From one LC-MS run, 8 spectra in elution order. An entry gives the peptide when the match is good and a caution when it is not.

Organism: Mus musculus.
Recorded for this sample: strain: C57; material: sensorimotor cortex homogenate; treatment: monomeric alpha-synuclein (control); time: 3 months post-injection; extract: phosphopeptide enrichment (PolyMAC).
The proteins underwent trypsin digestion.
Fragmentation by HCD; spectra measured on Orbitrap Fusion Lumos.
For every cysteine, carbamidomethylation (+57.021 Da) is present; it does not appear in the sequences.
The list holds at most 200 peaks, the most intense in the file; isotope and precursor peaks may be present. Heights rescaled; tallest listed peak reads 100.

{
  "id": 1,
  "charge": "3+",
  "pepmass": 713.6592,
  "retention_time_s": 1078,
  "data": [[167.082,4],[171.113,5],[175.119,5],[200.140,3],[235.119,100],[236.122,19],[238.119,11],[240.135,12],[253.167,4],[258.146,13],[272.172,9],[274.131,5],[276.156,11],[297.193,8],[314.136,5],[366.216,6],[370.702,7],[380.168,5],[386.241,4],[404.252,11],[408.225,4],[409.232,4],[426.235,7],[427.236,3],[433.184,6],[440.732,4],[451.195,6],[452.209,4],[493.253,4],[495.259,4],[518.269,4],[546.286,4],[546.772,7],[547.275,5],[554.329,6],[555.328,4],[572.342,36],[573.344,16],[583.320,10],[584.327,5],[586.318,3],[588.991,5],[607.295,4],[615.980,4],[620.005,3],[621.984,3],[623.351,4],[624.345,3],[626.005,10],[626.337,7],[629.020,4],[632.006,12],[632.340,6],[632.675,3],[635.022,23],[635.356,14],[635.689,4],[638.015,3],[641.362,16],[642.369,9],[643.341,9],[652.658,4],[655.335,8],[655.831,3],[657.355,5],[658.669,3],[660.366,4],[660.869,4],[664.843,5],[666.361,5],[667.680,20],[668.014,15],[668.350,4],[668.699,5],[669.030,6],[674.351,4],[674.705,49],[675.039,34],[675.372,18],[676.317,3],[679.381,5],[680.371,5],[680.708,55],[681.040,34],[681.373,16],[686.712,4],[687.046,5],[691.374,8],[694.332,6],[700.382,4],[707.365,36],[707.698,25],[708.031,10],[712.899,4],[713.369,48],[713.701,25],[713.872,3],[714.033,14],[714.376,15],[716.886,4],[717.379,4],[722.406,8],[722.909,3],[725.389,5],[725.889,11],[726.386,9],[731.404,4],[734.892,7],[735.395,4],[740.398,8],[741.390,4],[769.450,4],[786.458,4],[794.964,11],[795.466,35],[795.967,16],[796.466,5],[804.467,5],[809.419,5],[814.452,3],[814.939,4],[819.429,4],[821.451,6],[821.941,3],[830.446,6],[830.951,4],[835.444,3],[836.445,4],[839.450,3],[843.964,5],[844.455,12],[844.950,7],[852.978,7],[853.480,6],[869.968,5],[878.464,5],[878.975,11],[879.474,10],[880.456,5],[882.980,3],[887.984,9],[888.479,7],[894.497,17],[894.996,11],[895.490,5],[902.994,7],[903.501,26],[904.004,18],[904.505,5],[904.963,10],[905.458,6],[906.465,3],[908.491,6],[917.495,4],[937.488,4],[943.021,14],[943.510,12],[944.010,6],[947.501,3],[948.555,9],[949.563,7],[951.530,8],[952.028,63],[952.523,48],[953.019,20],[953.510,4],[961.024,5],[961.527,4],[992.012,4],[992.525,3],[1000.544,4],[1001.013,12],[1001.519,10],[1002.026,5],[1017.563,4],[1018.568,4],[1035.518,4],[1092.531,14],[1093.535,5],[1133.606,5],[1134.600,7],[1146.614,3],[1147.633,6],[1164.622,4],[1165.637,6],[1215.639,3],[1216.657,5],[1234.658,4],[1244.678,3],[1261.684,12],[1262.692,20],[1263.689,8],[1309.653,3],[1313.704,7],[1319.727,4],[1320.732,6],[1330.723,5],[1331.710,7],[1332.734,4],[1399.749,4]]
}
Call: GGHGAINSPSAPDAS(ph)PPHHPR
Match confidence: good
Next best: none found
Formula: C87H132N31O31P
Monoisotopic mass: 2137.9443 Da
Mass error: +5.4 ppm
Matched intensity: 6%
Measured neutral mass: 2137.956 Da
Stretches of unproven order: G1-A5, P9-S15
Fragment ions:
mz,ion
175.119,y1
272.172,y2
409.232,y3
546.286,y4
643.341,y5
740.398,y6
370.702,y6^2+
380.168,b5
493.253,b6
607.295,b7
694.332,b8
809.419,y7-98
880.456,y8-98
440.732,y8-98^2+
1092.531,y10-98
546.772,y10-98^2+
676.317,b8-18
547.275,y10-98^2+ M+1
1093.535,y10-98 M+1

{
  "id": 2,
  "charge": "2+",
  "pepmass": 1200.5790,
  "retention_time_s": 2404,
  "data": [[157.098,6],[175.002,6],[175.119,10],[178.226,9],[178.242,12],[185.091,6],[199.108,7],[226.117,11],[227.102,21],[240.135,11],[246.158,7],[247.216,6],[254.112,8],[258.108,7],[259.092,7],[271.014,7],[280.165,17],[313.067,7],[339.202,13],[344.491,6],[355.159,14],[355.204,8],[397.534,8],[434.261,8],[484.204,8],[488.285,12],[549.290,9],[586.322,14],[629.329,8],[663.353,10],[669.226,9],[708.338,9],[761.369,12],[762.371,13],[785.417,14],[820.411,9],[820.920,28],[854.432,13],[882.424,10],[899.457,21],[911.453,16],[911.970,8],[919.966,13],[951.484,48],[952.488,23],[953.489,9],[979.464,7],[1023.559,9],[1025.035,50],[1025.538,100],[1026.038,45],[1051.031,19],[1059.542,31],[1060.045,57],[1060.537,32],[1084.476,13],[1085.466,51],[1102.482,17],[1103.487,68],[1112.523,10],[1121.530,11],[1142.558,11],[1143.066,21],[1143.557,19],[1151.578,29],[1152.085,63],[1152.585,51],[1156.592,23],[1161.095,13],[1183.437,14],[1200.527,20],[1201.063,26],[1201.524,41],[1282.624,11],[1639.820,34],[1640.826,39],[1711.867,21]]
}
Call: SPS(ph)PLQAPEKEKENPAELAER
Match confidence: fair
Next best: S(ph)PSPLQAPEKEKENPAELAER [speculative]
Measured neutral mass: 2399.143 Da
Fragment ions, taking the likeliest candidate:
mz,ion
175.119,y1
488.285,y4
785.417,y7
899.457,y8
1156.592,y10
1639.820,y14
820.411,y14^2+
919.966,y16^2+
1025.035,y18^2+
185.091,b2
882.424,y8-17
911.453,y16-17^2+
1059.542,y19-98^2+
254.112,b3-98
663.353,b7-98
157.098,a2
1151.578,prec-98^2+
339.202,internal-PLQ
1025.538,y18^2+ M+1
1026.038,y18^2+ M+2
1060.045,y19-98^2+ M+1
1152.085,prec-98^2+ M+1
1152.585,prec-98^2+ M+2
1640.826,y14 M+1

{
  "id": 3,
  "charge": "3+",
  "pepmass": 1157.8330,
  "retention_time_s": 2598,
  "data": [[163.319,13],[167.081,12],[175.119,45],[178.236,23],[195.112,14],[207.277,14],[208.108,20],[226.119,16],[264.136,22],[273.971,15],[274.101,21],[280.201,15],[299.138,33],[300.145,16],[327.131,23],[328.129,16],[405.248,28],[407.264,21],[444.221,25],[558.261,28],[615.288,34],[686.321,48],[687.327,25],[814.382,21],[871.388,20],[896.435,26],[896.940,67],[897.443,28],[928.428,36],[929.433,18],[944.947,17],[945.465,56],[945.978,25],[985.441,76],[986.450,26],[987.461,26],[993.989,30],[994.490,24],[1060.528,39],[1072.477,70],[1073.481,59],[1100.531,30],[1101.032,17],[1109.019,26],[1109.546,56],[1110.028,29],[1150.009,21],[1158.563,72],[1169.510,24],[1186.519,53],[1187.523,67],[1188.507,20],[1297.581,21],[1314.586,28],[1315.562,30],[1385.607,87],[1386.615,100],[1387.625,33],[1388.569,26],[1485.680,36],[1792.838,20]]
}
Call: YYSEGESAGGGSSSS(ph)PPPPLVAQNSGGGGAAGGGPGDR
Match confidence: speculative
Next best: YYSEGES(ph)AGGGSSSSPPPPLVAQNSGGGGAAGGGPGDR [speculative]; YYS(ph)EGESAGGGSSSSPPPPLVAQNSGGGGAAGGGPGDR [speculative]; YYSEGESAGGGSSS(ph)SPPPPLVAQNSGGGGAAGGGPGDR [speculative]
Measured neutral mass: 3470.477 Da
Fragment ions, taking the likeliest candidate:
mz,ion
175.119,y1
444.221,y4
558.261,y6
615.288,y7
686.321,y8
814.382,y10
871.388,y11
928.428,y12
985.441,y13
1072.477,y14
1186.519,y15
1314.586,y16
1385.607,y17
896.435,y21^2+
327.131,b2
1169.510,y15-17
299.138,a2
195.112,internal-PP
274.101,internal-SEG
405.248,internal-PPPL
407.264,internal-PPLV
300.145,a2 M+1
687.327,y8 M+1
929.433,y12 M+1
986.450,y13 M+1
987.461,y13 M+2
1073.481,y14 M+1
1187.523,y15 M+1
1386.615,y17 M+1
1387.625,y17 M+2

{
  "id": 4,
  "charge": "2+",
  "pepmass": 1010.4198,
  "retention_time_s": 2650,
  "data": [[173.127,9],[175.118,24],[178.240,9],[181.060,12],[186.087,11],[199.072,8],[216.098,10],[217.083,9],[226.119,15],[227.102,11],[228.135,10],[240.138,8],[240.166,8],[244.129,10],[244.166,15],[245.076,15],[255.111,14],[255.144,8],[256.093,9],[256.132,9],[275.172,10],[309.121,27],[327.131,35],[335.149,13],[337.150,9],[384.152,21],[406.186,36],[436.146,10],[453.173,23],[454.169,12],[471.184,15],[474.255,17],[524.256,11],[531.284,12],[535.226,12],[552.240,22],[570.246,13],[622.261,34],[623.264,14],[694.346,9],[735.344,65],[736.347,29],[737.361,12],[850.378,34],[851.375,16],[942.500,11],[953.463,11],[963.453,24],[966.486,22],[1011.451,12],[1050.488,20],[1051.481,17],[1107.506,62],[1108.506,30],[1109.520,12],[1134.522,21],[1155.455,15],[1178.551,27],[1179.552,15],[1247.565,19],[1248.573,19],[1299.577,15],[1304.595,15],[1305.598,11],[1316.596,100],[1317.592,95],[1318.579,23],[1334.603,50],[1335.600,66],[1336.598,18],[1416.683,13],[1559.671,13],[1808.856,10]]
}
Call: ESQGSVSS(ph)AGSLDLSEACR
Match confidence: good
Next best: ESQGSVS(ph)SAGSLDLSEACR [speculative]
Formula: C75H127N24O37PS
Monoisotopic mass: 2018.8252 Da
Mass error: -0.1 ppm
Matched intensity: 52%
Measured neutral mass: 2018.825 Da
Stretches of unproven order: E1-S2, Q3-S8
Fragment ions, taking the likeliest candidate:
mz,ion
175.118,y1
335.149,y2
406.186,y3
535.226,y4
622.261,y5
735.344,y6
850.378,y7
963.453,y8
1050.488,y9
1107.506,y10
1178.551,y11
217.083,b2
1247.565,y12-98
1334.603,y13-98
199.072,b2-18
327.131,b3-18
384.152,b4-18
471.184,b5-18
570.246,b6-18
186.087,internal-QG
216.098,internal-SQ
226.119,internal-GSV-18
244.129,internal-GSV
623.264,y5 M+1
736.347,y6 M+1
851.375,y7 M+1
1108.506,y10 M+1
1179.552,y11 M+1
1248.573,y12-98 M+1
1335.600,y13-98 M+1
1336.598,y13-98 M+2

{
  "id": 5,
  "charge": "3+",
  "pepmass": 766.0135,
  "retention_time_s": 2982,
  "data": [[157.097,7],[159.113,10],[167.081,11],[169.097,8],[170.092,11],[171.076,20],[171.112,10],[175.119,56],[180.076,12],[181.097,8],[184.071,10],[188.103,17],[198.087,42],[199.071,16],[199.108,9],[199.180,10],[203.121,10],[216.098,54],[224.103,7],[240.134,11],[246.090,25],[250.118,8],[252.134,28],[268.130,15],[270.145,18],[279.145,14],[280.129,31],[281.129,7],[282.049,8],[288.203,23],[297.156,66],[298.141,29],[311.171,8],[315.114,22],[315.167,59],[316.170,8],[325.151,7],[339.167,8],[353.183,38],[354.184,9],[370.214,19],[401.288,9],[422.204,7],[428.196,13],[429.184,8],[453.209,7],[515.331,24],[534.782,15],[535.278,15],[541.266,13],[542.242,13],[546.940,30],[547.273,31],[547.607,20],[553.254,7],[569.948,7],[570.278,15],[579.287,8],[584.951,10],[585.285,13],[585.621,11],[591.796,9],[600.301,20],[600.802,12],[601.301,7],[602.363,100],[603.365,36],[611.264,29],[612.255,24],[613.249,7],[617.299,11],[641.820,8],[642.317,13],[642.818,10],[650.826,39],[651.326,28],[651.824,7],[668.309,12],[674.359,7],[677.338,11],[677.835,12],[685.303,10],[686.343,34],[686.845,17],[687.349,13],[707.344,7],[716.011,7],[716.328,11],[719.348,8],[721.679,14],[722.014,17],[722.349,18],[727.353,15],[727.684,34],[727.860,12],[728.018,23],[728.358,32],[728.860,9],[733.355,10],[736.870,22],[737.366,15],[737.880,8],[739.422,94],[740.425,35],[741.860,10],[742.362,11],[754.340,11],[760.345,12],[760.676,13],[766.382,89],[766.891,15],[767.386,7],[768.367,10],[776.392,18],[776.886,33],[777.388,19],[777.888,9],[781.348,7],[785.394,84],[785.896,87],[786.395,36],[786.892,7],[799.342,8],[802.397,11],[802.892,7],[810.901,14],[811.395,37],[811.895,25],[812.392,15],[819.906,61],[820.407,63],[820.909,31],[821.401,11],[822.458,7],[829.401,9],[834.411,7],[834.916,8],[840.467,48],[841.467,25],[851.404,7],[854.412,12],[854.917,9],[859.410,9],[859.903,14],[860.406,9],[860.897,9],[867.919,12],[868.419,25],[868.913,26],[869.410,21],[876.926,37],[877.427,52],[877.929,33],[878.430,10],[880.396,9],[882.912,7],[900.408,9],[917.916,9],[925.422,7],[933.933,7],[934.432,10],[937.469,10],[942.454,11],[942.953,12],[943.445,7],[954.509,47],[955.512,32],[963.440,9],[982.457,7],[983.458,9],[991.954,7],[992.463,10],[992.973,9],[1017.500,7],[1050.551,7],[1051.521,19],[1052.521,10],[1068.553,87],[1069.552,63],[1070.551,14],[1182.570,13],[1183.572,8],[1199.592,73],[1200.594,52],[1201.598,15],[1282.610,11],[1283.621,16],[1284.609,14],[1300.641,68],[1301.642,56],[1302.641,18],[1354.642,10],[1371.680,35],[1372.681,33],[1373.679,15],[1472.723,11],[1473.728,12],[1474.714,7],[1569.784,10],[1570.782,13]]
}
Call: QSVMNS(ph)PTATMNNTHSNILR
Match confidence: firm
Next best: none found
Formula: C89H151N30O35PS2
Monoisotopic mass: 2295.0137 Da
Mass error: +2.2 ppm
Matched intensity: 64%
Measured neutral mass: 2295.019 Da
Stretches of unproven order: Q1-S2, M4-S6
Fragment ions:
mz,ion
175.119,y1
288.203,y2
401.288,y3
515.331,y4
602.363,y5
739.422,y6
370.214,y6^2+
840.467,y7
954.509,y8
1068.553,y9
534.782,y9^2+
1199.592,y10
600.301,y10^2+
1300.641,y11
650.826,y11^2+
1371.680,y12
686.343,y12^2+
1472.723,y13
736.870,y13^2+
1569.784,y14
785.394,y14^2+
216.098,b2
315.167,b3
822.458,y7-18
1050.551,y9-18
1051.521,y9-17
1182.570,y10-17
1283.621,y11-17
641.820,y11-18^2+
642.317,y11-17^2+
1354.642,y12-17
677.338,y12-18^2+
677.835,y12-17^2+
776.392,y14-18^2+
776.886,y14-17^2+
819.906,y15-98^2+
876.926,y16-98^2+
942.454,y17-98^2+
198.087,b2-18
199.071,b2-17
297.156,b3-18
298.141,b3-17
428.196,b4-18
429.184,b4-17
542.242,b5-18
188.103,a2
733.355,prec-98^3+
760.345,prec-17^3+
171.112,internal-PT-28
181.097,internal-PT-18
199.108,internal-PT
246.090,internal-MN
252.134,internal-PTA-18
270.145,internal-PTA
282.049,internal-NS(ph)
316.170,b3 M+1
600.802,y10^2+ M+1
601.301,y10^2+ M+2
603.365,y5 M+1
642.818,y11-17^2+ M+1
651.326,y11^2+ M+1
651.824,y11^2+ M+2
686.845,y12^2+ M+1
687.349,y12^2+ M+2
737.366,y13^2+ M+1
740.425,y6 M+1
760.676,prec-17^3+ M+1
777.388,y14-17^2+ M+1
777.888,y14-17^2+ M+2
785.896,y14^2+ M+1
786.395,y14^2+ M+2
786.892,y14^2+ M+3
820.407,y15-98^2+ M+1
820.909,y15-98^2+ M+2
841.467,y7 M+1
877.427,y16-98^2+ M+1
877.929,y16-98^2+ M+2
878.430,y16-98^2+ M+3
942.953,y17-98^2+ M+1
955.512,y8 M+1
1052.521,y9-17 M+1
1069.552,y9 M+1
1070.551,y9 M+2
1183.572,y10-17 M+1
1200.594,y10 M+1
1201.598,y10 M+2
1301.642,y11 M+1
1302.641,y11 M+2
1372.681,y12 M+1
1373.679,y12 M+2
1473.728,y13 M+1
1570.782,y14 M+1

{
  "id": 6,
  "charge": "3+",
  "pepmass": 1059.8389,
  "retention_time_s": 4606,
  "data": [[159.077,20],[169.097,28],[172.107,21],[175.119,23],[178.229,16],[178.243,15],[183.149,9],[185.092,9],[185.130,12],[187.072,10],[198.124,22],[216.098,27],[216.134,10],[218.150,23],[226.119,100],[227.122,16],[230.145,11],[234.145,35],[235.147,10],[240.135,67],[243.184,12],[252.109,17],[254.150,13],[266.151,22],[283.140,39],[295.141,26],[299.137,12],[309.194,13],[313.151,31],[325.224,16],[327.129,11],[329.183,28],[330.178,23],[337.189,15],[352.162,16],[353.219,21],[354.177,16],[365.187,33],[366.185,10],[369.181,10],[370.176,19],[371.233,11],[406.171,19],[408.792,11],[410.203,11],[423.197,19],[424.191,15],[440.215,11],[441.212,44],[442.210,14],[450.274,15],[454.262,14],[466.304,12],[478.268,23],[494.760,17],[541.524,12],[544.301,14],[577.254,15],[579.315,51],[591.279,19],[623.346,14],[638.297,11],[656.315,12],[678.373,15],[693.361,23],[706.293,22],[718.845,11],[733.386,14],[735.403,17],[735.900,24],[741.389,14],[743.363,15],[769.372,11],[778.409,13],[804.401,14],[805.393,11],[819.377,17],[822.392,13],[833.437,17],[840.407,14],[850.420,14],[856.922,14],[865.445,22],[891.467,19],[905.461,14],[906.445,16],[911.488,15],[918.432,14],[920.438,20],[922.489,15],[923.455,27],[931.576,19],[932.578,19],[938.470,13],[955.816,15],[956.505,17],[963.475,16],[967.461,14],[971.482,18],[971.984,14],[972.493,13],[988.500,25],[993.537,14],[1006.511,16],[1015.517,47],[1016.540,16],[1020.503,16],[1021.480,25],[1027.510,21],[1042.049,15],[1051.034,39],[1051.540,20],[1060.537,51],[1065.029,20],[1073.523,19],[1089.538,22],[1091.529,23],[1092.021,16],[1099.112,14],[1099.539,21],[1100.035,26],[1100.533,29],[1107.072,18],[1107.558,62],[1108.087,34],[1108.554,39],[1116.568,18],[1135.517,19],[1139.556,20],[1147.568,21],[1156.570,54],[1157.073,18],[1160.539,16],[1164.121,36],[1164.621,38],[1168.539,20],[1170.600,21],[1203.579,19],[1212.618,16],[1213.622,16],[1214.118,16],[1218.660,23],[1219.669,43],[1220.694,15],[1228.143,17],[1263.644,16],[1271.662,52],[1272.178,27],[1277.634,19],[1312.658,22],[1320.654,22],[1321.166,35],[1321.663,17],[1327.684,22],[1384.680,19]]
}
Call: SAGPQSQLLASVIAEKSRS(ph)PS(ph)TESQLMSK
Match confidence: tentative
Next best: SAGPQSQLLASVIAEKS(ph)RS(ph)PSTESQLMSK [speculative]; SAGPQSQLLASVIAEKS(ph)RSPS(ph)TESQLMSK [speculative]; SAGPQSQLLASVIAEKSRS(ph)PST(ph)ESQLMSK [speculative]
Measured neutral mass: 3176.495 Da
Fragment ions, taking the likeliest candidate:
mz,ion
234.145,y2
365.187,y3
478.268,y4
693.361,y6
822.392,y7
923.455,y8
159.077,b2
216.098,b3
313.151,b4
441.212,b5
216.134,y2-18
804.401,y7-18
1089.538,y10-98
1020.503,y18-98^2+
1099.539,y20-98^2+
1212.618,y22-98^2+
295.141,b4-18
423.197,b5-18
638.297,b7-18
865.445,b9-17
235.147,y2 M+1
1100.035,y20-98^2+ M+1
1100.533,y20-98^2+ M+2

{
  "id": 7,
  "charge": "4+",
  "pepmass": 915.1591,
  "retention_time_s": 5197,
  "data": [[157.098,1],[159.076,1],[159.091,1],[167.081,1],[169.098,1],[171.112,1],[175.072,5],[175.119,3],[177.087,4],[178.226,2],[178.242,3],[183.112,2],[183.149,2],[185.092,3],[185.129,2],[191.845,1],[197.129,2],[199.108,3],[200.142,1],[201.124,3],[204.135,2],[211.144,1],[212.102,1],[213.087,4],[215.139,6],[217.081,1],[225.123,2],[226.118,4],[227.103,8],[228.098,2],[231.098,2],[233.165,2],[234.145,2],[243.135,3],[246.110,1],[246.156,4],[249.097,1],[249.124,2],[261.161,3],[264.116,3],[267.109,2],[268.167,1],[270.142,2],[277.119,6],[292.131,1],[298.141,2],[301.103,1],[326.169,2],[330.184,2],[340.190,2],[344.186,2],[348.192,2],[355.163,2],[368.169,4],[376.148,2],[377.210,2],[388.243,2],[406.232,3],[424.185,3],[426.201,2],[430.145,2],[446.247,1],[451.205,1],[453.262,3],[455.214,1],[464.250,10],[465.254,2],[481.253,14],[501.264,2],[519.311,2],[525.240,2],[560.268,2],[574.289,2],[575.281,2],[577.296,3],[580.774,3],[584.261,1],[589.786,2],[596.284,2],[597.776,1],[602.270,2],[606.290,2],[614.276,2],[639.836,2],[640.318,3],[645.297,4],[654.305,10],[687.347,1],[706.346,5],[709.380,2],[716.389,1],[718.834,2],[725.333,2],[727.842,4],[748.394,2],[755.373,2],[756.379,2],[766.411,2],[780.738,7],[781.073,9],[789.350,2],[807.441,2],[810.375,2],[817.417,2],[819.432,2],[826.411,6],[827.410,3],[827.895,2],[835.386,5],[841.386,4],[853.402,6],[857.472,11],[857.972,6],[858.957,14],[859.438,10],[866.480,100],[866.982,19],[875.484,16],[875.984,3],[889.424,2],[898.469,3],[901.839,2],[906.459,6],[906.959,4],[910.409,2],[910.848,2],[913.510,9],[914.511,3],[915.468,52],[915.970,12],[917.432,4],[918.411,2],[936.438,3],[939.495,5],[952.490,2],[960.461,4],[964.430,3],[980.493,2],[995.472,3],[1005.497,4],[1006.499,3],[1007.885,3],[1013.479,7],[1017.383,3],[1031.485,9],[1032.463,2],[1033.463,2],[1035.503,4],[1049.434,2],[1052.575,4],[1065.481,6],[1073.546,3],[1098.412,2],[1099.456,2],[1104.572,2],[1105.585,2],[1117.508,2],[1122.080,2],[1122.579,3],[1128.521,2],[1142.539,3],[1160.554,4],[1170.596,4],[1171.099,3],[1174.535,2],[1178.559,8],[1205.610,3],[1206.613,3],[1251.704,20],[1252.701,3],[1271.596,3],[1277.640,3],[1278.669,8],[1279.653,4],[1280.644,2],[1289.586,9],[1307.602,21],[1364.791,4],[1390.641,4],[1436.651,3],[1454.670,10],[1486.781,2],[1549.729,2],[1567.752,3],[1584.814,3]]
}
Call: EHM(ox)MDGVTTRTFCGT(ph)PDYIAPEIIAYQPYGK
Match confidence: tentative
Next best: EHMM(ox)DGVTTRTFCGTPDY(ph)IAPEIIAYQPYGK [speculative]; EHM(ox)MDGVTTRTFCGTPDY(ph)IAPEIIAYQPYGK [speculative]; EHM(ox)MDGVTTRT(ph)FCGTPDYIAPEIIAYQPYGK [speculative]
Measured neutral mass: 3656.607 Da
Fragment ions, taking the likeliest candidate:
mz,ion
204.135,y2
464.250,y4
755.373,y6
826.411,y7
939.495,y8
1052.575,y9
1278.669,y11
639.836,y11^2+
267.109,b2
910.848,b15^2+
1098.412,b18^2+
575.281,y5-17
249.097,b2-18
901.839,b15-18^2+
1007.885,b17-18^2+
1049.434,b18-98^2+
465.254,y4 M+1
756.379,y6 M+1
827.410,y7 M+1
Probably mixed in: ELTEEKETAFEFLSSA (2+), giving y2 177.087, b2 243.135, b5 602.270, b9 1031.485, b10 1178.559, b11 1307.602, b12 1454.670, b13 1567.752

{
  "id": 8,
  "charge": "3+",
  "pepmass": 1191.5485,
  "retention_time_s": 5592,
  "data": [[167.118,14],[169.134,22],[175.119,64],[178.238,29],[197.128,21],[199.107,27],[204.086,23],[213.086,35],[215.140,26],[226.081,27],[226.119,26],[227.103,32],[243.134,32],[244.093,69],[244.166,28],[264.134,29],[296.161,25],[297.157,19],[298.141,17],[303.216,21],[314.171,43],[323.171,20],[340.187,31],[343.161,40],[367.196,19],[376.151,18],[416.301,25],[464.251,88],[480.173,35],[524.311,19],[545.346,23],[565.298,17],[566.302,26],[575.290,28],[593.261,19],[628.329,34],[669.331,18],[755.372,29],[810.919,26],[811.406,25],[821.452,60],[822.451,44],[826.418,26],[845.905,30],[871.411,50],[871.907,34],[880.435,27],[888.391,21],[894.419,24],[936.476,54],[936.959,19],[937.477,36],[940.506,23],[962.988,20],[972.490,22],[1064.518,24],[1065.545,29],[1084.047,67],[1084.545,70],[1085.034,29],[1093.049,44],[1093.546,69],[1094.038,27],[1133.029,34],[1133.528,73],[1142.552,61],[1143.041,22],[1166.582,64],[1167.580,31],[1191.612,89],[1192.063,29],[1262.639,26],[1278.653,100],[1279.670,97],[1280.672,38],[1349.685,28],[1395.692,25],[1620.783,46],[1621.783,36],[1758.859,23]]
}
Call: ENVFPGSTTRTFCGT(ph)PDYIAPEIIAYQPYGK
Match confidence: speculative
Next best: ENVFPGSTTRTFCGTPDY(ph)IAPEIIAYQPYGK [speculative]; ENVFPGS(ph)TTRTFCGTPDYIAPEIIAYQPYGK [speculative]
Measured neutral mass: 3571.624 Da
Fragment ions, taking the likeliest candidate:
mz,ion
367.196,y3
464.251,y4
755.372,y6
826.418,y7
1278.653,y11
1349.685,y12
244.093,b2
343.161,b3
669.331,b12^2+
575.290,y5-17
226.081,b2-18
298.141,internal-APE
340.187,internal-PEI
376.151,internal-PDY
524.311,internal-PEIIA